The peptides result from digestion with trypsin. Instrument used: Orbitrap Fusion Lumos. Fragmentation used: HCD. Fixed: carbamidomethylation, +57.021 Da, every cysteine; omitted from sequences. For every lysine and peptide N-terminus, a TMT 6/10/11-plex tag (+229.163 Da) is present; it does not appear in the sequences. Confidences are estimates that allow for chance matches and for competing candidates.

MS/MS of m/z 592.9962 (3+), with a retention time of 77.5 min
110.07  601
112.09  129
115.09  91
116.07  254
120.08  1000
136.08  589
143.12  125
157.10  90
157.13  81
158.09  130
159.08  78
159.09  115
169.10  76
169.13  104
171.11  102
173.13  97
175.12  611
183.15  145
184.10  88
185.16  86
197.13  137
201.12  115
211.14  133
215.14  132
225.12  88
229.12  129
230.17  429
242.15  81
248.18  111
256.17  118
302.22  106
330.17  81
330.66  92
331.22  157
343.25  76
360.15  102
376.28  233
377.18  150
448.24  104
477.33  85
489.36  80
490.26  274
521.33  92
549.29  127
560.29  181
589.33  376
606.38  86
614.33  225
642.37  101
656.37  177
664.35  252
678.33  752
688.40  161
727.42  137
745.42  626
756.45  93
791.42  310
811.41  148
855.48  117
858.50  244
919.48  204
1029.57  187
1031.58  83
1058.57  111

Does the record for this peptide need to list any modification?
Yes - oxidation on M1.

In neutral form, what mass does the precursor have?
1775.967 Da, found by subtracting 1.00728 from the m/z and multiplying the difference by 3.

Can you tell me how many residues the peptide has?
It has 14 residues.

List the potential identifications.
M[Oxidation]ATELQLGVVLSDR
Confidence: 99%

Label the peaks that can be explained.
- 112.09: R-NH3 immonium
- 158.09: y1-NH3
- 175.12: y1
- 230.17: intact tag
- 256.17: internal GVV
- 360.15: y3-NH3
- 377.18: y3
- 448.24: b2
- 490.26: y4
- 549.29: b3
- 589.33: y5
- 614.33: b4-CH4SO
- 656.37: y12-H2O++
- 678.33: b4
- 688.40: y6
- 727.42: b5-CH4SO
- 745.42: y7
- 791.42: b5
- 855.48: b6-CH4SO
- 858.50: y8
- 919.48: b6

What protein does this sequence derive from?
non-specific serine/threonine protein kinase (Synpcc7942_1121, Q31P68), residues 14 to 27 (shared; other genes: 1).